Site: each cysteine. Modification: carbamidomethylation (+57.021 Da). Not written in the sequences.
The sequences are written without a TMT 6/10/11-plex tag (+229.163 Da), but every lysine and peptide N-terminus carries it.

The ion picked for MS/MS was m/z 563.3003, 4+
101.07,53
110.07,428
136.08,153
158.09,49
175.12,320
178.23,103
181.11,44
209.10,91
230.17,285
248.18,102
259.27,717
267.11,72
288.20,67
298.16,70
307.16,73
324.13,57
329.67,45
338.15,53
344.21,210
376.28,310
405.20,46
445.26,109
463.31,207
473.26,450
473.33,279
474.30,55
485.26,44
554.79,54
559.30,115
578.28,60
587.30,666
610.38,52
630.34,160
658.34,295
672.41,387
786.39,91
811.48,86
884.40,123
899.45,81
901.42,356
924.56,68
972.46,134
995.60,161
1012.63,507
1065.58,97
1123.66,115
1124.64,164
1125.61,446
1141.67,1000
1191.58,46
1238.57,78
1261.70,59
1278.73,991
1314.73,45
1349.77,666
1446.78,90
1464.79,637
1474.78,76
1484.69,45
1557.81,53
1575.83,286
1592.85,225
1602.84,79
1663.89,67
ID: NENAQDAHEAIRPTSVLR (very strong)
PTMs: only the fixed ones | Elemental formula: C91[13C]4H157N30[15N]O32 | Calculated mass: 2249.1715 Da | Mass error: +0.2 ppm | Explained intensity: 75% | Bond coverage: 13 of 17 | Protein's organism: Bacillus subtilis | Observed mass: 2249.172 Da | Order taken from the database: A10-R12, P13-T14, S15-V16
Fragment annotation: 101.07 immonium Q | 110.07 immonium H | 158.09 y1-NH3 | 175.12 y1 | 181.11 int. AH-CO | 209.10 int. AH | 230.17 cleaved tag | 267.11 int. HE | 288.20 y2 | 324.13 int. DAH | 338.15 int. AHE | 344.21 b1 | 445.26 a2 | 473.26 b2 | 474.30 y4 | 559.30 a3 | 587.30 b3 | 630.34 a4 | 658.34 b4 | 672.41 y6 | 786.39 b5 | 811.48 y7-NH3 | 884.40 b6-NH3 | 901.42 b6 | 924.56 y8-NH3 | 972.46 b7 | 995.60 y9-NH3 | 1012.63 y9 | 1123.66 y10-H2O | 1124.64 y10-NH3 | 1141.67 y10 | 1238.57 b9 | 1261.70 y11-NH3 | 1278.73 y11 | 1349.77 y12 | 1446.78 y13-H2O | 1464.79 y13 | 1575.83 y14-NH3 | 1592.85 y14 | 1663.89 y15

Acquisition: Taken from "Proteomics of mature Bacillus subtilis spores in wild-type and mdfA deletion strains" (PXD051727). Material from Bacillus subtilis PY79 was analysed. Recorded for this sample: strain: PY79; material: mature spores; extract: high pH reversed-phase peptide fraction; fraction: 2. Peptides were generated by digestion with trypsin. The instrument used was Orbitrap Fusion.